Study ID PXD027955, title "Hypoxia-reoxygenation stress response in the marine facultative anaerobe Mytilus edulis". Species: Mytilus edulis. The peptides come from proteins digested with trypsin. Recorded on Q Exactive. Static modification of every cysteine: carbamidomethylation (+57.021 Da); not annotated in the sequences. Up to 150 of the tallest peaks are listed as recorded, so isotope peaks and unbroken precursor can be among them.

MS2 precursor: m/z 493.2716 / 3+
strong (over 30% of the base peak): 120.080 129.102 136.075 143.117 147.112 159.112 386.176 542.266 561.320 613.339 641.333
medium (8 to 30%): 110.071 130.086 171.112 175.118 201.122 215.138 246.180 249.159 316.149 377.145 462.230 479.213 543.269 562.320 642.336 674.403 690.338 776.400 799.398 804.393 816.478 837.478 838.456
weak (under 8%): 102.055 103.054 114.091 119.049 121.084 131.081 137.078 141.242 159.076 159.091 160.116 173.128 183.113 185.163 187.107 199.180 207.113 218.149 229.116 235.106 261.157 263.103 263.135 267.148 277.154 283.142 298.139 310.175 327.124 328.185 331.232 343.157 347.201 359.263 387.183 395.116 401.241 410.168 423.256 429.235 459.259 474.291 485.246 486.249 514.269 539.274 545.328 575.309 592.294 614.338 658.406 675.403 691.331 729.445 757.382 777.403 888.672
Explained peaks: 129.102 [y_1-H2O]; 130.086 [y_1-NH3]; 136.075 [imm. Y]; 137.078 [imm. Y 13C]; 147.112 [y_1]; 246.180 [y_2]; 298.139 [internal ISD-H2O]; 316.149 [internal ISD]; 328.185 [internal DIV]; 359.263 [y_3]; 386.176 [b_3]; 387.183 [b_3 13C]; 429.235 [internal ISDI]; 474.291 [y_4]; 479.213 [internal YISD]; 485.246 [b_4]; 514.269 [a_5]; 542.266 [b_5]; 543.269 [b_5 13C]; 561.320 [y_5]; 562.320 [y_5 13C]; 613.339 [a_6]; 614.338 [a_6 13C]; 641.333 [b_6]; 642.336 [b_6 13C]; 674.403 [y_6]; 675.403 [y_6 13C]; 776.400 [a_7]; 777.403 [a_7 13C]; 804.393 [b_7]
Sequence: RNDVGVYISDIVK (prob. 99%)
Modifications: none | Calculated monoisotopic mass: 1476.7936 Da | Error: -0.5 ppm | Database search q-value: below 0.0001 | Source protein: MPDZ (MEDL_60735, A0A8S3V2I2) | Species: Mytilus edulis